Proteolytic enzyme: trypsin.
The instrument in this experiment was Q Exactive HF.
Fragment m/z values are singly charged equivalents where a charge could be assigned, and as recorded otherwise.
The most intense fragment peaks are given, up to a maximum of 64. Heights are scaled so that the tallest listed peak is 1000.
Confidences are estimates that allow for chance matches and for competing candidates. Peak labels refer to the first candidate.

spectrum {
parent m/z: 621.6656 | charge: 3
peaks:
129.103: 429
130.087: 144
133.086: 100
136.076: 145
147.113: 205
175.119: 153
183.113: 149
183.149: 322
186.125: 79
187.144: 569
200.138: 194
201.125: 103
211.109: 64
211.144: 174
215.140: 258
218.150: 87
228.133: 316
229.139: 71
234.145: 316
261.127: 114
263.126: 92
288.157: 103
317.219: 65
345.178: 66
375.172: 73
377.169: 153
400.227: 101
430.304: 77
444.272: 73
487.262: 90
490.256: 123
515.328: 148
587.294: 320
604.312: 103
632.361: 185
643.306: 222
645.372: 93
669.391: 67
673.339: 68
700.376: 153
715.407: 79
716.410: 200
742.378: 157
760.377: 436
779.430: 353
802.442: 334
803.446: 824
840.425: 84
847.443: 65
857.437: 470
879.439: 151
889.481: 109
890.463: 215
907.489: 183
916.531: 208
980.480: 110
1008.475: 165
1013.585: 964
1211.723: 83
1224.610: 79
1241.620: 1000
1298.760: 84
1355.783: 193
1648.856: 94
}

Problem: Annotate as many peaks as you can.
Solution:
147.113	y1
218.150	y2
317.219	y3
430.304	y4
632.361	y6
779.430	y7
907.489	y8
1648.856	y15
215.140	b2
857.437	b8
129.103	y1-H2O
130.087	y1-NH3
200.138	y2-H2O
201.125	y2-NH3
889.481	y8-H2O
890.463	y8-NH3
187.144	a2

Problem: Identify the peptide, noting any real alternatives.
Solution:
- TLGKVDQDVQFSDLVAK (confident, 99%)

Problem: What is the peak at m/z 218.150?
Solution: It is y2 at m/z 218.150: the last 2 residues (AK), charge 1+.